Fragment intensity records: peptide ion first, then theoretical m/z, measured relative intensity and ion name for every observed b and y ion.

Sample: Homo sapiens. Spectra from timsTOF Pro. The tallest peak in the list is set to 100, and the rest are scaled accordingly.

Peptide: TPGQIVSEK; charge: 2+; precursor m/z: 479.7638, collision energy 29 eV
276.155 67 y(2)
363.187 99 y(3)
384.188 49 b(4)
462.256 34 y(4)
497.272 42 b(5)
575.340 93 y(5)
703.398 90 y(6)
760.420 100 y(7)
857.473 42 y(8)

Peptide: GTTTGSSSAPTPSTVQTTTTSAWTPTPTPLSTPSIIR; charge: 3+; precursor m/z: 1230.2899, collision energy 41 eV
679.289 63 b(8)
690.398 85 y(13)++
740.922 100 y(14)++
750.326 54 b(9)
773.452 54 y(7)
948.427 54 b(11)
1379.789 18 y(13)
1421.745 30 y(27)++
1460.686 67 b(16)
1470.272 29 y(28)++

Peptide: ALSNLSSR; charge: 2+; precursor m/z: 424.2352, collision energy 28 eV
262.151 43 y(2)
349.183 38 y(3)
386.203 15 b(4)
462.267 30 y(4)
499.287 15 b(5)
576.310 20 y(5)
663.342 100 y(6)
776.426 25 y(7)

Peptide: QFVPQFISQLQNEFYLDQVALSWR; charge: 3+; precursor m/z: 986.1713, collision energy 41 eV
375.203 51 b(3)
448.230 72 y(3)
544.298 72 y(9)++
561.314 100 y(4)
600.314 45 b(5)
632.352 74 y(5)
731.420 76 y(6)
859.478 46 y(7)
860.466 46 b(7)
947.499 76 b(8)
974.505 42 y(8)
1049.024 66 y(17)++
1075.557 63 b(9)
1087.589 50 y(9)
1188.641 59 b(10)
1250.653 56 y(10)
1291.656 66 y(21)++
1397.721 9 y(11)
1526.764 56 y(12)

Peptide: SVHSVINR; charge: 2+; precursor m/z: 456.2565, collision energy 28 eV
411.199 77 b(4)
501.314 100 y(4)
588.346 76 y(5)
725.405 59 y(6)
737.394 67 b(7)

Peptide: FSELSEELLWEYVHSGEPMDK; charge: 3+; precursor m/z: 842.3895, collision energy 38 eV
235.108 26 b(2)
364.150 54 b(3)
450.698 72 y(8)++
477.234 40 b(4)
490.233 100 y(4)
564.266 11 b(5)
581.763 67 y(10)++
619.276 31 y(5)
646.285 39 y(11)++
676.297 63 y(6)
693.309 34 b(6)
739.324 18 y(12)++
763.329 82 y(7)
795.867 80 y(13)++
822.352 41 b(7)
852.409 46 y(14)++
900.388 39 y(8)
916.930 51 y(15)++
935.436 65 b(8)
953.947 41 b(16)++
981.451 34 y(16)++
999.456 31 y(9)
1018.468 40 b(17)++
1024.967 74 y(17)++
1048.520 23 b(9)
1081.509 36 y(18)++
1146.031 41 y(19)++
1162.520 22 y(10)
1189.547 31 y(20)++
1190.028 41 b(20)++
1291.562 12 y(11)

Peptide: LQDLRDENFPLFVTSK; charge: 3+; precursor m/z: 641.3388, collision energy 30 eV
396.237 92 y(7)++
470.261 92 b(4)
566.275 79 b(9)++
581.329 90 y(5)
626.362 76 b(5)
694.413 74 y(6)
741.389 95 b(6)
783.420 76 y(13)++
791.466 79 y(7)
840.933 61 y(14)++
870.432 50 b(7)
904.963 51 y(15)++
984.474 100 b(8)
1131.543 79 b(9)

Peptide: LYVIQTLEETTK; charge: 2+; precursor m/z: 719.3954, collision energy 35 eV
376.223 100 b(3)
617.366 43 b(5)
720.377 17 y(6)
821.425 48 y(7)
949.484 68 y(8)
960.540 61 b(8)
1062.568 55 y(9)
1161.636 58 y(10)

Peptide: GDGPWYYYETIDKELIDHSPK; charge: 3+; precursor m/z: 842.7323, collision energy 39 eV
327.130 12 b(4)
331.198 53 y(3)
468.257 13 y(4)
513.209 72 b(5)
583.283 46 y(5)
591.312 29 y(10)++
647.854 72 y(11)++
676.273 46 b(6)
696.367 36 y(6)
698.378 30 y(12)++
762.899 28 y(13)++
809.452 29 y(7)
839.336 13 b(7)
844.430 100 y(14)++
859.373 24 b(14)++
925.962 86 y(15)++
938.494 30 y(8)
972.457 42 b(16)++
1002.399 18 b(8)
1007.494 54 y(16)++
1066.589 18 y(9)
1100.533 46 y(17)++
1131.442 10 b(9)
1149.060 24 y(18)++
1177.571 34 y(19)++
1181.616 22 y(10)

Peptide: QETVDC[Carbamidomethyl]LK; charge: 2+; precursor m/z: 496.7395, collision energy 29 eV
260.197 36 y(2)
420.228 28 y(3)
458.225 44 b(4)
535.254 15 y(4)
634.323 56 y(5)
735.371 100 y(6)
864.413 33 y(7)

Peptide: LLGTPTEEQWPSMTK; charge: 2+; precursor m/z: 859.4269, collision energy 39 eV
227.175 100 b(2)
385.245 36 b(4)
466.233 20 y(4)
563.286 33 y(5)
749.365 44 y(6)
877.424 12 y(7)
1006.466 21 y(8)
1236.557 33 y(10)
1252.621 23 b(11)
1333.609 27 y(11)
1491.678 29 y(13)

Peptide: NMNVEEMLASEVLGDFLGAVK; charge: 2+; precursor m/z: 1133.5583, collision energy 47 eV
487.324 40 y(5)
588.245 100 b(5)
634.392 32 y(6)
717.287 11 b(6)
749.419 20 y(7)
806.441 41 y(8)
848.328 32 b(7)
919.525 32 y(9)
961.412 22 b(8)
1018.593 33 y(10)
1032.449 43 b(9)
1119.481 51 b(10)
1234.668 32 y(12)
1305.705 20 y(13)
1347.592 24 b(12)
1418.789 36 y(14)
1678.872 53 y(16)

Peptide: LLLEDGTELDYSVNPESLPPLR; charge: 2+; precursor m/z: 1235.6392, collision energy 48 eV
469.302 46 b(4)
482.309 100 y(4)
584.329 43 b(5)
595.393 39 y(5)
682.425 53 y(6)
811.467 72 y(7)
871.441 46 b(8)
908.520 30 y(8)
984.525 64 b(9)
1022.563 89 y(9)
1099.552 36 b(10)
1121.631 43 y(10)
1208.663 56 y(11)
1262.615 27 b(11)
1349.647 37 b(12)
1371.727 43 y(12)
1448.716 14 b(13)
1562.758 13 b(14)